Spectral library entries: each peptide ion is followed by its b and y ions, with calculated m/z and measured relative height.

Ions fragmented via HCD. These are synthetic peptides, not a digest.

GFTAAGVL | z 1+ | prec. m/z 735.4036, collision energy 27
205.097 = 13 b2
231.170 = 21 y2
288.192 = 15 y3
306.145 = 54 b3
359.229 = 35 y4
377.182 = 53 b4
430.266 = 15 y5
448.219 = 86 b5
505.241 = 97 b6
604.309 = 100 b7

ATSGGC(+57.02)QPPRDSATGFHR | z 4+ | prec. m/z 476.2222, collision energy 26
173.092 = 16 b2
175.119 = 3 y1
230.122 = 1 y6+++
230.127 = 1 y3++
258.638 = 2 y4++
309.161 = 5 y5++
312.178 = 2 y2
414.211 = 6 y11+++
445.709 = 1 y8++
456.897 = 1 y12+++
459.246 = 2 y3
510.241 = 10 y13+++
516.268 = 9 y4
523.760 = 1 y9++
529.248 = 7 y14+++
548.255 = 12 y15+++
564.249 = 1 b11++
572.286 = 11 y10++
577.266 = 24 y16+++
607.765 = 1 b12++
610.948 = 1 y17+++
617.315 = 7 y5
620.813 = 100 y11++
684.842 = 21 y12++
688.353 = 2 y6
764.857 = 7 y13++
775.385 = 1 y7
793.368 = 14 y14++
821.879 = 9 y15++
865.395 = 1 y16++
890.411 = 1 y8

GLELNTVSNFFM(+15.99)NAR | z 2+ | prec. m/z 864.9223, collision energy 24
171.113 = 18 b2
175.119 = 8 y1
246.156 = 6 y2
300.155 = 39 b3
360.199 = 14 y3
413.239 = 14 b4
507.234 = 12 y4
527.282 = 7 b5
628.330 = 13 b6
654.303 = 22 y5
658.806 = 4 y11++
715.348 = 14 y12++
727.398 = 12 b7
779.870 = 5 y13++
801.371 = 19 y6
814.430 = 5 b8
836.412 = 3 y14++
915.414 = 22 y7
1002.446 = 100 y8
1075.542 = 5 b10
1101.515 = 32 y9
1202.562 = 26 y10
1316.605 = 28 y11
1429.689 = 5 y12

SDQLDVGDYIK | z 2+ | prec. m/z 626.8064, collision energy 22
147.113 = 27 y1
203.066 = 35 b2
260.197 = 10 y2
331.125 = 100 b3
347.692 = 1 y6++
405.206 = 1 y7++
423.260 = 11 y3
444.209 = 45 b4
461.748 = 1 y8++
525.777 = 73 y9++
538.287 = 9 y4
559.236 = 24 b5
583.290 = 9 y10++
595.309 = 92 y5
658.304 = 20 b6
694.377 = 38 y6
715.326 = 3 b7
809.404 = 95 y7
830.353 = 2 b8
922.488 = 56 y8
993.416 = 3 b9
1050.547 = 10 y9
1106.500 = 5 b10
1165.573 = 1 y10

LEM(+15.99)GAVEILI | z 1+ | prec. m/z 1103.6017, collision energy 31
243.134 = 19 b2
245.186 = 4 y2
390.169 = 37 b3
447.191 = 20 b4
518.228 = 93 b5
617.296 = 73 b6
746.339 = 100 b7
859.423 = 49 b8
972.507 = 7 b9

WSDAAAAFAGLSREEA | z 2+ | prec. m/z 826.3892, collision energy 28
274.119 = 9 b2
389.146 = 25 b3
460.183 = 16 b4
531.220 = 22 b5
602.257 = 21 b6
781.865 = 13 b15++
820.362 = 10 b8
832.416 = 93 y8
1050.521 = 100 y10
1121.559 = 90 y11
1192.596 = 49 y12
1263.633 = 17 y13
1378.660 = 25 y14
1465.692 = 13 y15

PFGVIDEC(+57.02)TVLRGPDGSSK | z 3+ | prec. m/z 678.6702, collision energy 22
147.113 = 4 y1
245.128 = 56 b2
302.150 = 11 b3
378.198 = 10 y4
401.218 = 25 b4
514.302 = 10 b5
629.329 = 7 b6
638.819 = 4 y12++
703.341 = 13 y13++
760.854 = 31 y14++
803.401 = 5 y8
817.396 = 69 y15++
828.906 = 11 b15++
866.930 = 11 y16++
895.441 = 100 y17++
968.975 = 40 y18++

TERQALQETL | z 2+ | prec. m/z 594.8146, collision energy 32
132.102 = 27 y1
231.098 = 14 b2
233.150 = 53 y2
293.651 = 6 b5++
350.193 = 7 b6++
362.192 = 3 y3
387.199 = 11 b3
414.222 = 15 b7++
478.743 = 12 b8++
490.251 = 3 y4
515.257 = 11 b4
529.267 = 5 b9++
586.294 = 47 b5
699.378 = 100 b6
827.437 = 83 b7
956.480 = 69 b8
958.532 = 6 y8
1057.527 = 8 b9
1087.574 = 1 y9

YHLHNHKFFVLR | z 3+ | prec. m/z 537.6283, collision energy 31
175.119 = 17 y1
276.140 = 1 b4++
288.203 = 5 y2
301.130 = 100 b2
333.161 = 1 b5++
341.208 = 1 y5++
387.271 = 9 y3
401.691 = 4 b6++
405.255 = 11 y6++
414.214 = 23 b3
465.738 = 24 b7++
473.785 = 10 y7++
530.806 = 16 y8++
534.340 = 39 y4
539.273 = 8 b8++
551.273 = 4 b4
599.336 = 35 y9++
612.807 = 2 b9++
655.878 = 64 y10++
662.341 = 2 b10++
665.315 = 5 b5
681.408 = 84 y5
718.883 = 1 b11++
724.407 = 7 y11++
802.374 = 5 b6
809.503 = 18 y6
930.469 = 1 b7
946.562 = 8 y7
1060.605 = 10 y8
1197.664 = 1 y9

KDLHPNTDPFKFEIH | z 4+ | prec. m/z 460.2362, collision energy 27
156.077 = 24 y1
225.127 = 2 y5+++
244.129 = 1 b2
247.640 = 2 b4++
269.161 = 10 y2
273.140 = 2 y4++
296.166 = 1 b5++
337.187 = 3 y5++
353.188 = 2 b6++
357.213 = 2 b3
398.203 = 3 y3
403.711 = 1 b7++
410.721 = 2 y6++
448.891 = 32 y11+++
459.248 = 100 y7++
461.225 = 51 b8++
494.272 = 22 b4
494.577 = 2 y12+++
509.751 = 5 b9++
516.761 = 1 y8++
523.928 = 2 b13+++
532.272 = 1 y13+++
545.272 = 17 y4
561.623 = 1 b14+++
567.285 = 2 y9++
570.614 = 9 y14+++
583.285 = 2 b10++
624.306 = 4 y10++
672.833 = 8 y11++
673.367 = 13 y5
785.388 = 1 b13++
820.435 = 3 y6
917.488 = 2 y7
921.442 = 2 b8
1018.495 = 1 b9

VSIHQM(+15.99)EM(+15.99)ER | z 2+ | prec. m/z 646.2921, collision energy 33
175.119 = 21 y1
187.108 = 13 b2
304.162 = 6 y2
437.251 = 35 b4
451.197 = 7 y3
496.700 = 100 y7++
553.242 = 34 y8++
580.240 = 11 y4
596.758 = 34 y9++
712.345 = 4 b6
727.275 = 15 y5
841.387 = 6 b7
855.333 = 38 y6
992.392 = 22 y7
1117.465 = 4 b9

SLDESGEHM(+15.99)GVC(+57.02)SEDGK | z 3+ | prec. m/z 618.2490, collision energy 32
147.113 = 15 y1
201.123 = 47 b2
204.134 = 31 y2
316.150 = 12 b3
319.161 = 15 y3
448.204 = 3 y4
535.236 = 9 y5
568.229 = 8 y10++
661.261 = 15 y12++
695.266 = 17 y6
704.777 = 39 y13++
769.298 = 16 y14++
826.812 = 100 y15++
851.356 = 17 y8
998.392 = 12 y9
1135.451 = 5 y10